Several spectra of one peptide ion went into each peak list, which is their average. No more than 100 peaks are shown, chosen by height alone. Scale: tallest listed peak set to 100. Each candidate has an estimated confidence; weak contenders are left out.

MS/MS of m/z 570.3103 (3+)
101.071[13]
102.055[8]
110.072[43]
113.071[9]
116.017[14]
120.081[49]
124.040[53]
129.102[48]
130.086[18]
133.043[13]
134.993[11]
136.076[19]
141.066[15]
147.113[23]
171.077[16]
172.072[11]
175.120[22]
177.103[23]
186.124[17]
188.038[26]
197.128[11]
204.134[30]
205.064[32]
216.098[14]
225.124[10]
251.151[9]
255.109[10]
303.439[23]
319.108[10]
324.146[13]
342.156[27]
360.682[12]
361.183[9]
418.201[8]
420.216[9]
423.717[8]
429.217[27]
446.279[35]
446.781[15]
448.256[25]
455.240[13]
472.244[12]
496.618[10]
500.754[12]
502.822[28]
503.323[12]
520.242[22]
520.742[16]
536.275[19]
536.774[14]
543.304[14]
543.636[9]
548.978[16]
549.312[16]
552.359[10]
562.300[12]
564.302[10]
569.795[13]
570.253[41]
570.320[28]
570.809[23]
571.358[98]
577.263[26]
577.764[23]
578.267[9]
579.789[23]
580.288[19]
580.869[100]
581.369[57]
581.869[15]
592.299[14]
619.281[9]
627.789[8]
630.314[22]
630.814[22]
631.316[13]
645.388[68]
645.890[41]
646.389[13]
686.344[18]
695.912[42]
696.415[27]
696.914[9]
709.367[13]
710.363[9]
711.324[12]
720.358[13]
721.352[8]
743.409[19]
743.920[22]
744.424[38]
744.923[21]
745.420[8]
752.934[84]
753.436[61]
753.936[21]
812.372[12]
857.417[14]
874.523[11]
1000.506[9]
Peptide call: GM(+15.99)NTEGVLPGPLRVPR (almost certain, 99%)
Calculated monoisotopic mass: 1707.9090 Da
Cleavages seen: 9 of 15
Protein match: L-serine dehydratase 1 (sdaA, P16095)
Position in protein: 223-238
Taxon: Escherichia coli
Peaks accounted for: 175.12 is y1 | 186.12 is y3^2 | 446.28 is y8^2 | 502.82 is y9^2 | 552.36 is y10^2 | 580.87 is y11^2 | 645.39 is y12^2 | 695.91 is y13^2 | 752.93 is y14^2 | 205.06 is b2 | 319.11 is b3 | 874.52 is y8-NH3 | 743.92 is y14-H2O^2 | 744.42 is y14-NH3^2 | 141.07 is b2-CH4SO | 255.11 is b3-CH4SO | 548.98 is parent-CH4SO^3 | 564.30 is parent-H2O^3 | 102.06 is immonium E | 446.78 is y8^2 isotope | 503.32 is y9^2 isotope | 549.31 is parent-CH4SO^3 isotope | 581.37 is y11^2 isotope | 581.87 is y11^2 2nd isotope | 645.89 is y12^2 isotope | 646.39 is y12^2 2nd isotope | 696.42 is y13^2 isotope | 696.91 is y13^2 2nd isotope | 744.92 is y14-NH3^2 isotope | 745.42 is y14-NH3^2 2nd isotope | 753.44 is y14^2 isotope | 753.94 is y14^2 2nd isotope

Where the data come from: The sample derives from Escherichia coli. Fragment ions were generated by HCD.